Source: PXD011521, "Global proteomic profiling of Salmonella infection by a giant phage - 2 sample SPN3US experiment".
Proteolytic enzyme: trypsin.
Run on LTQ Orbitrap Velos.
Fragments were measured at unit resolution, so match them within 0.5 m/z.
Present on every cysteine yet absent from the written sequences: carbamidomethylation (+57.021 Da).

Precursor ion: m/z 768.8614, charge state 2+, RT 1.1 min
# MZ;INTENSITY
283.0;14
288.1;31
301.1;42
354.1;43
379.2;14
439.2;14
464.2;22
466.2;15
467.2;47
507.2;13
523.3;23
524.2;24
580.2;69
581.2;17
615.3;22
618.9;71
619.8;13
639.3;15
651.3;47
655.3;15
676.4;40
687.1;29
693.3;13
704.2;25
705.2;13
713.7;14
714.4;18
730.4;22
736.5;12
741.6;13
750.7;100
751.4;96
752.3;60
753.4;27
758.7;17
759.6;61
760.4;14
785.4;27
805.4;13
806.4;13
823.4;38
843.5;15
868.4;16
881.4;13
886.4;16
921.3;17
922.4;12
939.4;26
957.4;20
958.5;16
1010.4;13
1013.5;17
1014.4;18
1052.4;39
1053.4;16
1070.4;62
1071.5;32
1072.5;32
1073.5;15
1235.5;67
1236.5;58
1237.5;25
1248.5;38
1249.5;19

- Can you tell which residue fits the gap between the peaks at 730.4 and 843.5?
  The residue mass of leucine or isoleucine (L/I) is 113.1, which matches the gap of 113.1.

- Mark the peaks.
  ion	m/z
y10^2+	618.9
p-H2O^2+	759.6
y10	1236.5
b2	301.1
y2	288.1
y10 iso1	1237.5
y6	730.4
y5	615.3
b3	464.2
y7	843.5
b2-H2O	283.0

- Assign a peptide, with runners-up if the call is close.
  YHYDDIDVLDLR, probability 0.99

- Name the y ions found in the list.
  y2, y5, y6, y7 and y10.

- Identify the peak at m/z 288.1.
  m/z 288.1 is assigned as y2, that is, the last 2 residues (LR), charge 1+.